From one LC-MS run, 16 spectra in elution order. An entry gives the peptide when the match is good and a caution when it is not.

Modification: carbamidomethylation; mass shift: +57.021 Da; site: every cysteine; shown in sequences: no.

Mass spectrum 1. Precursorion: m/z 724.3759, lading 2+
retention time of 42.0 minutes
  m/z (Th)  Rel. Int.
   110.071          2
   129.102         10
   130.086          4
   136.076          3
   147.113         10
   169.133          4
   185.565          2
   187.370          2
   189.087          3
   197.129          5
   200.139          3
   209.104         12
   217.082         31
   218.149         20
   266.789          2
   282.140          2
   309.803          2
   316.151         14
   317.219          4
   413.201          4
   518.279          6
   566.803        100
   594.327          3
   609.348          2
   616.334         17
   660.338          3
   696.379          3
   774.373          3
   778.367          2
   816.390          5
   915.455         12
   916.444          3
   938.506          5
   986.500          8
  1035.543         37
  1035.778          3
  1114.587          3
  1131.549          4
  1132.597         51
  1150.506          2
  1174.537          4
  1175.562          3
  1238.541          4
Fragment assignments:
  147.113 y1+
  218.149 y2+
  317.219 y3+
  594.327 y5+
  938.506 y8+
  1035.543 y9+
  518.279 y9++
  1132.597 y10+
  566.803 y10++
  616.334 y11++
  217.082 b2+
  316.151 b3+
  413.201 b4+
  1131.549 b10+
  129.102 y1-H2O+
  130.086 y1-NH3+
  200.139 y2-H2O+
  1114.587 y10-H2O+
  189.087 a2+
  169.133 VP-CO internal
  197.129 VP internal
  136.076 immonium Y
Match: TDVPPSKENYVAK (prob. 99%)
Chemical formula: C64H102N16O22

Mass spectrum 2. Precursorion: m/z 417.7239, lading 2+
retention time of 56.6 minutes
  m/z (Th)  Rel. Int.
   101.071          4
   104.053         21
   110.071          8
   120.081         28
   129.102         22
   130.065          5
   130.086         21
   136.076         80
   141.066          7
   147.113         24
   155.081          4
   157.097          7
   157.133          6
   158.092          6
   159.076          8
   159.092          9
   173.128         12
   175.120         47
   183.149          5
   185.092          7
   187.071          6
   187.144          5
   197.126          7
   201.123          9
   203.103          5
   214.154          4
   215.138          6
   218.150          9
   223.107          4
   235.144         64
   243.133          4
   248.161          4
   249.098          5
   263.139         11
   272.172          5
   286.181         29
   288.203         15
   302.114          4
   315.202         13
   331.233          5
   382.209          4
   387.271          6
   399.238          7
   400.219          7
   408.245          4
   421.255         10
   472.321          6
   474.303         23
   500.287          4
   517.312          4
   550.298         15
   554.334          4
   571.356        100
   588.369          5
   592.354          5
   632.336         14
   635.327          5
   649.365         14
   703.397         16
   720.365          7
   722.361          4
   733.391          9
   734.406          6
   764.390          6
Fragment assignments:
  147.113 y1+
  218.150 y2+
  331.233 y3+
  517.312 y4+
  632.336 y5+
  733.391 y6+
  203.103 b2+
  129.102 y1-H2O+
  130.086 y1-NH3+
  201.123 y2-NH3+
  500.287 y4-NH3+
  185.092 b2-H2O+
  159.092 immonium W
Match: TTDWLAK (prob. 90%)
Chemical formula: C38H59N9O12

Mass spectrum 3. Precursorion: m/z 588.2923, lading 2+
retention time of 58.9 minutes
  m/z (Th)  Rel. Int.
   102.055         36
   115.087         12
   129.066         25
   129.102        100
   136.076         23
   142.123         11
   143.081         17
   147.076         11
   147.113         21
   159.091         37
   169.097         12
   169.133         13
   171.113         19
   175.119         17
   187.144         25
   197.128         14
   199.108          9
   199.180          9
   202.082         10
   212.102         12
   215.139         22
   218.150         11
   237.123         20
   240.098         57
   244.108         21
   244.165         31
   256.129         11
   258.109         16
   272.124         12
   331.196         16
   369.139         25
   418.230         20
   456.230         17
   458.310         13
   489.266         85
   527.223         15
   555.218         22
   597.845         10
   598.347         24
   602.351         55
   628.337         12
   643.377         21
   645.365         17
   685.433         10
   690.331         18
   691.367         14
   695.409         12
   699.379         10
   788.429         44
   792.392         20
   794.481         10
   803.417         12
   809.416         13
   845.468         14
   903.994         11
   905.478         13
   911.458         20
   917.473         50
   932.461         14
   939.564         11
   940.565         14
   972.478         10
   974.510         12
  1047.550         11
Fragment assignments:
  147.113 y1+
  244.165 y2+
  331.196 y3+
  418.230 y4+
  489.266 y5+
  602.351 y6+
  788.429 y7+
  917.473 y8+
  258.109 b2+
  129.102 y1-H2O+
  240.098 b2-H2O+
  369.139 b3-H2O+
  555.218 b4-H2O+
  102.055 a1+
  272.124 SSP internal
  159.091 immonium W
Match: EQEWIASSPK with an M+1 precursor (prob. 90%)
Chemical formula: C52H79N13O18

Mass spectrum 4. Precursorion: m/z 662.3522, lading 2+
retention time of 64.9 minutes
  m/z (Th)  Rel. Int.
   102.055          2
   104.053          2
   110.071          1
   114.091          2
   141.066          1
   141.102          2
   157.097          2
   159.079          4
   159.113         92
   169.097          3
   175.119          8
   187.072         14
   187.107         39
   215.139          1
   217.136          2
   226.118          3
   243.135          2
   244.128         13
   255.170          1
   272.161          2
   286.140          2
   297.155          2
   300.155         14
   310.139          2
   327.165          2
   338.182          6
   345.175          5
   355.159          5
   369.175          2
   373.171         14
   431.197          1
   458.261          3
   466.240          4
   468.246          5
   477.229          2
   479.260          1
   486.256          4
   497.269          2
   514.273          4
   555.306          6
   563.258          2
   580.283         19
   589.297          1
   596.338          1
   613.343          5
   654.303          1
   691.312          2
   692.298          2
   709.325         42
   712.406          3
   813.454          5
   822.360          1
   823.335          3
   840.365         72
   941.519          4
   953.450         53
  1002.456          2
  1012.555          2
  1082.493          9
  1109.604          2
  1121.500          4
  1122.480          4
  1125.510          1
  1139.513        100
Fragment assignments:
  175.119 y1+
  514.273 y5+
  613.343 y6+
  712.406 y7+
  813.454 y8+
  941.519 y10+
  1012.555 y11+
  1109.604 y12+
  555.306 y12++
  596.338 y13-NH3++
  187.107 a2+
Match: DVPAGATVVGNPAR (prob. 90%)
Chemical formula: C56H94N18O19
Likely interfering peptide: SVGELMENQYR/2 at m/z 663.31, with b3+ 244.128, y2+ 338.182, b4+ 373.171, y3+ 466.240, b5+ 486.256, y4+ 580.283, y5+ 709.325, y6+ 840.365, y7+ 953.450, y8+ 1082.493, y9+ 1139.513

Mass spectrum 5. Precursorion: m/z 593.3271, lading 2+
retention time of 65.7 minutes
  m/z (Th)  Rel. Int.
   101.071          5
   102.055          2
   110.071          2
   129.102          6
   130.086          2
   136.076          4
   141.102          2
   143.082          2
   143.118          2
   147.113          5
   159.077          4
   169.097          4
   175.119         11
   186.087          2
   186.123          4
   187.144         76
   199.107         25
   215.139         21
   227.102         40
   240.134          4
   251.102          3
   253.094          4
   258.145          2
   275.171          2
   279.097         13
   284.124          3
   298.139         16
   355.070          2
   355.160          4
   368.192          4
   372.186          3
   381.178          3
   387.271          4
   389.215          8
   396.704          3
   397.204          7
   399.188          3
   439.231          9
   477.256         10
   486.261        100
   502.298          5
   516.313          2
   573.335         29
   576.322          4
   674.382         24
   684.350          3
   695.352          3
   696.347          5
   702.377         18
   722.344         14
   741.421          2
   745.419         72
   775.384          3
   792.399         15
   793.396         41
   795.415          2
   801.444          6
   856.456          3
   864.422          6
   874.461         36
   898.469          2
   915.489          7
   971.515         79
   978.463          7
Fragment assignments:
  175.119 y1+
  387.271 y3+
  516.313 y4+
  573.335 y5+
  674.382 y6+
  745.419 y7+
  874.461 y8+
  971.515 y9+
  486.261 y9++
  215.139 b2+
  856.456 y8-H2O+
  477.256 y9-H2O++
  187.144 a2+
  159.077 TG internal
  199.107 PE-CO internal
  227.102 PE internal
  298.139 PEA internal
  399.188 PEAT internal
  102.055 immonium E
Match: TLPEATGEVIR (prob. 99%)
Chemical formula: C51H88N14O18

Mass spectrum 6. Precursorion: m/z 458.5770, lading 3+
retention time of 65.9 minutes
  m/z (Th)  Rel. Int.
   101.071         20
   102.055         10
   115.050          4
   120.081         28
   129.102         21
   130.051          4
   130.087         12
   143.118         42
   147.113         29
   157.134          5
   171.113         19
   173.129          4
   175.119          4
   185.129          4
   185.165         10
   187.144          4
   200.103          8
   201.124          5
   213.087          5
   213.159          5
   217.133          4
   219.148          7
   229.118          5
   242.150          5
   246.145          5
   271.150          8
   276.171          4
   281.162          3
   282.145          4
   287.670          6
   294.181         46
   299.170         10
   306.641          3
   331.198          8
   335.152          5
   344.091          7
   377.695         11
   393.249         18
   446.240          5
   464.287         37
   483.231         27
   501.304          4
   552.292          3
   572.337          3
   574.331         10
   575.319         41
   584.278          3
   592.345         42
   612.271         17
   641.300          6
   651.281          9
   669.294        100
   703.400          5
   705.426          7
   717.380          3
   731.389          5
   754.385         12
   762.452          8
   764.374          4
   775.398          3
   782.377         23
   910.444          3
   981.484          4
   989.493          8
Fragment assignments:
  147.113 y1+
  294.181 y2+
  393.249 y3+
  464.287 y4+
  592.345 y5+
  705.426 y6+
  762.452 y7+
  552.292 y10++
  115.050 b2+
  271.150 b3+
  483.231 b5+
  612.271 b6+
  306.641 b6++
  669.294 b7+
  335.152 b7++
  782.377 b8+
  910.444 b9+
  981.484 b10+
  129.102 y1-H2O+
  130.087 y1-NH3+
  276.171 y2-H2O+
  575.319 y5-NH3+
  989.493 y9-NH3+
  651.281 b7-H2O+
  764.374 b8-H2O+
  584.278 a6+
  641.300 a7+
  754.385 a8+
  143.118 GL-CO internal
  171.113 GL internal
  200.103 QA internal
  213.087 PD internal
  242.150 LQ internal
  299.170 GLQ internal
  446.240 QAVF internal
  101.071 immonium Q
  102.055 immonium E
  120.081 immonium F
Match: GGRPDEGLQAVFK (prob. 99%)
Chemical formula: C60H96N18O19

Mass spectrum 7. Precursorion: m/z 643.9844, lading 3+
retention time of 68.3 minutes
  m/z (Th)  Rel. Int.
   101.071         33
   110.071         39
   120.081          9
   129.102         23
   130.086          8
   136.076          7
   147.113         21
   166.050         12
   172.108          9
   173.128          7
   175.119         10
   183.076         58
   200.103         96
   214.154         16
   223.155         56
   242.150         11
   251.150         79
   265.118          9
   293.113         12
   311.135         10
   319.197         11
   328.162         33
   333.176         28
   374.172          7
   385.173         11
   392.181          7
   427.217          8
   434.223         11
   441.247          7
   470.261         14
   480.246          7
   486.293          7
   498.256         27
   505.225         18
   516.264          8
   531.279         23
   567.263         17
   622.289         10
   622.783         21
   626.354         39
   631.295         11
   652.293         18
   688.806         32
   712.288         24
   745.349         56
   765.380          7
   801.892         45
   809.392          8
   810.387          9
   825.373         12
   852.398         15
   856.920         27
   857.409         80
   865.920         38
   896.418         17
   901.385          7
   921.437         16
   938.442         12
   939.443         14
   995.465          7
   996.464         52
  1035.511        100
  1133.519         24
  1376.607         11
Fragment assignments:
  147.113 y1+
  333.176 y3+
  505.225 y5+
  652.293 y6+
  765.380 y7+
  939.443 y9+
  996.464 y10+
  1133.519 y11+
  567.263 y11++
  631.295 y12++
  1376.607 y13+
  688.806 y13++
  745.349 y14++
  801.892 y15++
  865.920 y16++
  200.103 b2+
  328.162 b3+
  441.247 b4+
  129.102 y1-H2O+
  130.086 y1-NH3+
  921.437 y9-H2O+
  622.289 y12-H2O++
  622.783 y12-NH3++
  856.920 y16-H2O++
  857.409 y16-NH3++
  183.076 b2-NH3+
  311.135 b3-NH3+
  172.108 a2+
  214.154 QI-CO internal
  242.150 QI internal
  470.261 QIID internal
  101.071 immonium Q
  110.071 immonium H
  120.081 immonium F
Match: AQQIIDQHGSSLFGDGEK (prob. 99%)
Chemical formula: C82H128N24O30

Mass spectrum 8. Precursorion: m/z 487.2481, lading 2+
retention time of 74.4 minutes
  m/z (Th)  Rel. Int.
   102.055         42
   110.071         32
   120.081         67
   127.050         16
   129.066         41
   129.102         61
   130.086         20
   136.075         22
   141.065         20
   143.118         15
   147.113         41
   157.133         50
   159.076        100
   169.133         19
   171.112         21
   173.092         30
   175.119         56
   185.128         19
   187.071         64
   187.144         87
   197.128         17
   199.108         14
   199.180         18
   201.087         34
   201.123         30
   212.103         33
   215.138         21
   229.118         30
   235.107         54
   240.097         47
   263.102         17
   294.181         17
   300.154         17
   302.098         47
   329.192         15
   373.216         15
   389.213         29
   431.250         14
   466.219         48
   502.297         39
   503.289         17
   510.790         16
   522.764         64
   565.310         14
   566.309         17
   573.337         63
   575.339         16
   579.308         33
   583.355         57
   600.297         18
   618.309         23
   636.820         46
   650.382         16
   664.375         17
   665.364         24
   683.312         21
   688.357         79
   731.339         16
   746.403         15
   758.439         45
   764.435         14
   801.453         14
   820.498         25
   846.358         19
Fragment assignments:
  175.119 y1+
  389.213 y3+
  502.297 y4+
  573.337 y5+
  688.357 y6+
  801.453 y7+
Match: GDLDALVDR (prob. 90%)
Chemical formula: C40H68N12O16

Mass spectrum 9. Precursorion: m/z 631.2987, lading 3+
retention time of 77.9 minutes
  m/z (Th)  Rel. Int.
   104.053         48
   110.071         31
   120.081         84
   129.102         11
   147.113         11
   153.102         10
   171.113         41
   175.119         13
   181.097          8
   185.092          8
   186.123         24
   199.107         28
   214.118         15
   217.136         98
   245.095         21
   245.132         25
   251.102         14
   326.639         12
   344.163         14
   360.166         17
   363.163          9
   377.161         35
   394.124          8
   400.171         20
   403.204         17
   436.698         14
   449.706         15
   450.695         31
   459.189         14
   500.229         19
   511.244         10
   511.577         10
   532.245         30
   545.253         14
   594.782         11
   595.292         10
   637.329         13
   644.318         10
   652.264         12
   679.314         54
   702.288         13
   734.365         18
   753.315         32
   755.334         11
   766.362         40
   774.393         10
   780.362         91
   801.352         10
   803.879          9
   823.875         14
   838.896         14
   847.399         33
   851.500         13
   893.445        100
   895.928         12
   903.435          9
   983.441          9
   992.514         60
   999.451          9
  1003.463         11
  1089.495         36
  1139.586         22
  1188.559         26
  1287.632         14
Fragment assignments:
  175.119 y1+
  403.204 y3+
  532.245 y4+
  679.314 y5+
  780.362 y6+
  893.445 y7+
  992.514 y8+
  1139.586 y9+
  803.879 y13++
  847.399 y14++
  895.928 y15++
  199.107 b2+
  753.315 b7+
  377.161 b7++
  450.695 b8++
  999.451 b9+
  500.229 b9++
  181.097 b2-H2O+
  171.113 a2+
  185.092 PS internal
  652.264 PSDTNH internal
  110.071 immonium H
  120.081 immonium F
Match: TPSDTNHFVLTFENNR (prob. 90%)
Chemical formula: C82H122N24O28
Likely interfering peptide: M[Oxidation]LDPMVVGEEHYEVAR/3 at m/z 630.96, with y5+ 637.329, y6+ 774.393, y7+ 903.435, y9+ 1089.495, y10+ 1188.559, y11+ 1287.632

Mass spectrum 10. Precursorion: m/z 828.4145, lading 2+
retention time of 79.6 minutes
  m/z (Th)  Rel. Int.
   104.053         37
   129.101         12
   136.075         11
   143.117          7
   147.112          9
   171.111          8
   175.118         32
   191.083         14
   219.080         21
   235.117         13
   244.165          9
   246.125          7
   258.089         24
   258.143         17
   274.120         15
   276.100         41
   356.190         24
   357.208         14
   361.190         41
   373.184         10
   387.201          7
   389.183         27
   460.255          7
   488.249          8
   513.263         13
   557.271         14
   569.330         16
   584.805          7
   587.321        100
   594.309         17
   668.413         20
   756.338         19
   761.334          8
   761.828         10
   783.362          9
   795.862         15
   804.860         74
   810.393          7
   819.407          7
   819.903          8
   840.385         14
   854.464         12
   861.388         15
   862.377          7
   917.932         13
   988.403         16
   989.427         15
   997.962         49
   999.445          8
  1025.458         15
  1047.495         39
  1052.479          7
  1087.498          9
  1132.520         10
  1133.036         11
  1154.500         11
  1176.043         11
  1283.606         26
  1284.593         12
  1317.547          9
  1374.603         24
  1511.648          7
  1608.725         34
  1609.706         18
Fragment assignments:
  175.118 y1+
  569.330 y5+
  668.413 y6+
  854.464 y8+
  587.321 y10++
  988.403 b8+
  1087.498 b9+
  1283.606 b11+
  356.190 y3-NH3+
  819.407 p-H2O++
  819.903 p-NH3++
  136.075 immonium Y
Match: GFYDYRGEVPVPTR (prob. 90%)
Chemical formula: C76H110N20O22
Likely interfering peptide: MSGLVCLLPHGYEGQGPEHSSAR/3 at m/z 828.06, with b2+ 219.080, b3+ 276.100, b4+ 389.183, b5+ 488.249, y13+ 1374.603

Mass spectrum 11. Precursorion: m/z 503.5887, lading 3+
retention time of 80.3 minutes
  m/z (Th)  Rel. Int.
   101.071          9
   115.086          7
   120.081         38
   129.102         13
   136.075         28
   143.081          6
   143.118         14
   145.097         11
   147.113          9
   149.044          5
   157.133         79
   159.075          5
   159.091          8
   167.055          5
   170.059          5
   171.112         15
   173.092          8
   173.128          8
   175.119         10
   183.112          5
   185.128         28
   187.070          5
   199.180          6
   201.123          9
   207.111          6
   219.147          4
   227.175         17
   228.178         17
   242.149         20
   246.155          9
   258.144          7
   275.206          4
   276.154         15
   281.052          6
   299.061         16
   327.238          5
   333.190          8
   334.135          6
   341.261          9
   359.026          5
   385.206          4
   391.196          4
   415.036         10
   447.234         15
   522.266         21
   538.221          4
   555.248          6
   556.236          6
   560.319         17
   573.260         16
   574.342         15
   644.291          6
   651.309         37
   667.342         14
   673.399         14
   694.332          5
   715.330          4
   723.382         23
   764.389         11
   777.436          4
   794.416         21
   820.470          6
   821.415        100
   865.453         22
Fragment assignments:
  147.113 y1+
  333.190 y2+
  447.234 y3+
  560.319 y4+
  723.382 y5+
  794.416 y6+
  865.453 y7+
  173.092 b2+
  573.260 b6+
  644.291 b7+
  715.330 b8+
  129.102 y1-H2O+
  555.248 b6-H2O+
  556.236 b6-NH3+
  145.097 a2+
  391.196 YLN internal
  101.071 immonium Q
  136.075 immonium Y
  159.091 immonium W
Match: TAQSNAAAAYLNWK (prob. 50%); alternatively TAQSNAAAAYINWK (prob. 50%)
I/L variants: identical fragment masses.
Likely interfering peptide: ALGLEFEAR/2 at m/z 503.27, with y1+ 175.119, b2+ 185.128, b3+ 242.149, y2+ 246.155, y4+ 522.266, y5+ 651.309, y6+ 764.389, y7+ 821.415

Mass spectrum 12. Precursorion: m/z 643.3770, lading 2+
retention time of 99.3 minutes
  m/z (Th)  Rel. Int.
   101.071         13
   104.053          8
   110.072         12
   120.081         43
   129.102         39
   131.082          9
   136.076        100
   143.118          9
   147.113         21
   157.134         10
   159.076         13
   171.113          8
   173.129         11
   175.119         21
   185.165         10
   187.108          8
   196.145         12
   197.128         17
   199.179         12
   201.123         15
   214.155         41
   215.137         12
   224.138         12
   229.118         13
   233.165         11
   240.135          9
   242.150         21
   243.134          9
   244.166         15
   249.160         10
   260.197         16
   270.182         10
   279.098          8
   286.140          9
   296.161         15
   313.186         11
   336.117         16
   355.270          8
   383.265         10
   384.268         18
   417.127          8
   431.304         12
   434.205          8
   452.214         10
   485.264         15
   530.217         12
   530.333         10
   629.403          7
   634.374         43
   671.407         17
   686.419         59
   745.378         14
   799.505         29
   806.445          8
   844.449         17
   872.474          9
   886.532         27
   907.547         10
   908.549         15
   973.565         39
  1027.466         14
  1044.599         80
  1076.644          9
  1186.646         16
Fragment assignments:
  175.119 y1+
  530.333 y4+
  629.403 y5+
  686.419 y6+
  799.505 y7+
  886.532 y8+
  973.565 y9+
  1044.599 y10+
  242.150 b2+
  313.186 b3+
  224.138 b2-H2O+
  296.161 b3-NH3+
  101.071 a1+
  214.155 a2+
  634.374 p-H2O++
  270.182 LGV internal
  286.140 GVE internal
Match: QLASSLGVELLR (prob. 99%)
Chemical formula: C56H100N16O18

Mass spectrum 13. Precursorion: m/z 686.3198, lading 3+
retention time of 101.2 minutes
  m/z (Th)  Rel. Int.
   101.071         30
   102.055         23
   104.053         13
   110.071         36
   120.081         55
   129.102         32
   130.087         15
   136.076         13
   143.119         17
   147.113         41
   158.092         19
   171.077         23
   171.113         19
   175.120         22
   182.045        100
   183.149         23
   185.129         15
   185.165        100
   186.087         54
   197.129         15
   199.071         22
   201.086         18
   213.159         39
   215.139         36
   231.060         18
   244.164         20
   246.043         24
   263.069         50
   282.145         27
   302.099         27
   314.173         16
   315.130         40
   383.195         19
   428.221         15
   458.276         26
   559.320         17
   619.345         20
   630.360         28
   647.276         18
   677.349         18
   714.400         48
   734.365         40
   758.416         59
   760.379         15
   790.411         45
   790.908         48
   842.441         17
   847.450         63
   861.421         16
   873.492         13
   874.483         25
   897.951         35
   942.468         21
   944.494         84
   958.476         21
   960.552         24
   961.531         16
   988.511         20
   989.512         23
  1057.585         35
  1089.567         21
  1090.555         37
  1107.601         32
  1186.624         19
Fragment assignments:
  147.113 y1+
  619.345 y5+
  734.365 y6+
  847.450 y7+
  960.552 y8+
  1107.601 y9+
  790.411 y13++
  897.951 y16++
  263.069 b2+
  129.102 y1-H2O+
  130.087 y1-NH3+
  199.071 b2-CH4SO+
  102.055 immonium E
  104.053 immonium M
  120.081 immonium F
  790.908 y13++ isotope
Match: DM[Oxidation]GGTPDLM[Oxidation]FIIDTNKEK (prob. 90%)
Chemical formula: C87H141N21O32S2

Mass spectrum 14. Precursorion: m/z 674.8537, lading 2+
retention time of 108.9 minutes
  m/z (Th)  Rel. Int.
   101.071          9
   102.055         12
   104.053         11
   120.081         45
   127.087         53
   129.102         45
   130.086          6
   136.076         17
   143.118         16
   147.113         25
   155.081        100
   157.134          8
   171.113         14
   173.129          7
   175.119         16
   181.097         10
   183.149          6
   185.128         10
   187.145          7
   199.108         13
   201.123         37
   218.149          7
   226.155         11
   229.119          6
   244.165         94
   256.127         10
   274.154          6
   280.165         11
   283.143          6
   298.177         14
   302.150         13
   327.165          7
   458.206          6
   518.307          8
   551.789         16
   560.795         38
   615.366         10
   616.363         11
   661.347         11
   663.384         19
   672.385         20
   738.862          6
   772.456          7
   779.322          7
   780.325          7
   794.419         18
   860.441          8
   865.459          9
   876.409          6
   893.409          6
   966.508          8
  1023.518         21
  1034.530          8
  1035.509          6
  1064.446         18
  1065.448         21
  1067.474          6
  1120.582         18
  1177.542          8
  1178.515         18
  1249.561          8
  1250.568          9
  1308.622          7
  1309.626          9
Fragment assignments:
  147.113 y1+
  218.149 y2+
  663.384 y7+
  794.419 y8+
  865.459 y9+
  966.508 y10+
  1023.518 y11+
  1120.582 y12+
  560.795 y12++
  229.119 b2+
  129.102 y1-H2O+
  130.086 y1-NH3+
  551.789 y12-H2O++
  201.123 a2+
  298.177 a3+
  256.127 PGT internal
  327.165 PGTA internal
  458.206 PGTAM internal
  104.053 immonium M
  120.081 immonium F
Match: DIPGTAMGFAGLAK (prob. 99%)
Chemical formula: C60H97N15O18S

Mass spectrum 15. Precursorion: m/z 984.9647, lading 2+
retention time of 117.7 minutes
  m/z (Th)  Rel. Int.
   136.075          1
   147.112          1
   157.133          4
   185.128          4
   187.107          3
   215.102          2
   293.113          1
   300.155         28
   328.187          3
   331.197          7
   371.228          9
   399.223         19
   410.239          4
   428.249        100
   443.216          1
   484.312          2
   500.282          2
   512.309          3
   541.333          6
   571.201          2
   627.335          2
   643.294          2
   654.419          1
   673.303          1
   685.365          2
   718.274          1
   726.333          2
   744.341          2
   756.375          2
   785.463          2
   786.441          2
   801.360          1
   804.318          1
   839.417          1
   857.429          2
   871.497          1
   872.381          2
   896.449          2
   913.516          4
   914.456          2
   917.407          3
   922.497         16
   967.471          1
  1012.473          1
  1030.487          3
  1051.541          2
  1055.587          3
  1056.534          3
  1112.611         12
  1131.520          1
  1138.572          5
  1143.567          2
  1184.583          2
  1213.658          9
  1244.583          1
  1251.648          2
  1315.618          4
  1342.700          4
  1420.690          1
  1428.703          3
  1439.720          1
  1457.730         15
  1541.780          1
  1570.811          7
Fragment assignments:
  500.282 y4+
  922.497 y8+
  1051.541 y9+
  1138.572 y10+
  1251.648 y11+
  571.201 b4+
  718.274 b5+
  136.075 immonium Y
Match: DYYEFLSEPPVEPVER (prob. 90%)
Chemical formula: C91H129N19O30

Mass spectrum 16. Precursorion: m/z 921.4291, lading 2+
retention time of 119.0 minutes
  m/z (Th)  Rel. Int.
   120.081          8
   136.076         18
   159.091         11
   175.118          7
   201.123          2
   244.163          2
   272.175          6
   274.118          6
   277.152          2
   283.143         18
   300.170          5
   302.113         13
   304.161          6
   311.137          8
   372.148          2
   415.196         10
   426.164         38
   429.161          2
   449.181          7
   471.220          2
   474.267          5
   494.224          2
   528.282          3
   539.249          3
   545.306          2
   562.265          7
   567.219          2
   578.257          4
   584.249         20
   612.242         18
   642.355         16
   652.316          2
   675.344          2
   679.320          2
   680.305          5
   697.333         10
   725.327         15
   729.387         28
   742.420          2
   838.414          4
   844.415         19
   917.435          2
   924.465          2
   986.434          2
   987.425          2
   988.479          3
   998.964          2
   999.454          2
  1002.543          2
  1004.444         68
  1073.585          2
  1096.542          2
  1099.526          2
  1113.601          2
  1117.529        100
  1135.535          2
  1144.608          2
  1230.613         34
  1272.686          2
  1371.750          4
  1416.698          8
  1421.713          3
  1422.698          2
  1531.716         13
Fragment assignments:
  175.118 y1+
  304.161 y2+
  474.267 y4+
  545.306 y5+
  642.355 y6+
  729.387 y7+
  844.415 y8+
  1004.444 y9+
  1117.529 y10+
  1230.613 y11+
  1416.698 y12+
  1531.716 y13+
  311.137 b2+
  426.164 b3+
  612.242 b4+
  725.327 b5+
  838.414 b6+
  528.282 y5-NH3+
  986.434 y9-H2O+
  987.425 y9-NH3+
  1099.526 y10-H2O+
  283.143 a2+
  584.249 a4+
  697.333 a5+
  272.175 WI-CO internal
  274.118 DW-CO internal
  300.170 WI internal
  302.113 DW internal
  415.196 DWI internal
  449.181 FDW internal
  562.265 FDWI internal
  120.081 immonium F
  136.076 immonium Y
  159.091 immonium W
Match: YFDWIICDSPAGIER (prob. 99%)
Chemical formula: C84H120N20O25S

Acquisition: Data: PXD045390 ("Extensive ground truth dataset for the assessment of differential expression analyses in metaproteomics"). The proteins underwent trypsin digestion. The instrument was Orbitrap Exploris 480, and the fragmentation method was HCD.